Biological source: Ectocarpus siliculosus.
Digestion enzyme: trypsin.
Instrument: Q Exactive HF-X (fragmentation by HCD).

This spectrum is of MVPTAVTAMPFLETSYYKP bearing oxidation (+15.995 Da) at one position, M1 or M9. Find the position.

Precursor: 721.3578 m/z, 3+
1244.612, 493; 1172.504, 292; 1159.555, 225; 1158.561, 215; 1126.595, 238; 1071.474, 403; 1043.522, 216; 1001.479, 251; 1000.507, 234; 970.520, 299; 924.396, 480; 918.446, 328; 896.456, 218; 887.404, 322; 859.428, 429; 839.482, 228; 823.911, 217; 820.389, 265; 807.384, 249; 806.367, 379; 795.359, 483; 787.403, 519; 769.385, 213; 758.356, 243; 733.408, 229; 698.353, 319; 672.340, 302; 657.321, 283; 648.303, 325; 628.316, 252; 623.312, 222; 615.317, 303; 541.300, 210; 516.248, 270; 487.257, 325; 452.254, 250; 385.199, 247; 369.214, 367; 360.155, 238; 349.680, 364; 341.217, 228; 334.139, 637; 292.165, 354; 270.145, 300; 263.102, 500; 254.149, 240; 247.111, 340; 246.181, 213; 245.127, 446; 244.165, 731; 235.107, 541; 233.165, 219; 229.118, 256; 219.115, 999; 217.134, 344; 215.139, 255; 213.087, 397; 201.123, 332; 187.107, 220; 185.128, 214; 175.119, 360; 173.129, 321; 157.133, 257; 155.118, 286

So it is M1: M(ox)VPTAVTAMPFLETSYYKP. It is M1, and not M9, that fits b2 at 247.111, b8 at 787.403 and y15++ at 859.428.

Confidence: 0.99
Matched peaks:
244.17	y2
657.32	y5
1000.51	y8
1244.61	y10
823.91	y14++
859.43	y15++
672.34	y18+++
247.11	b2
516.25	b5
615.32	b6
787.40	b8
918.45	b9
452.25	b5-CH4SO
698.35	b7-H2O
769.39	b8-H2O
219.12	a2
270.15	int PTA
369.21	int VPTA
487.26	int PFLE
541.30	int PTAVTA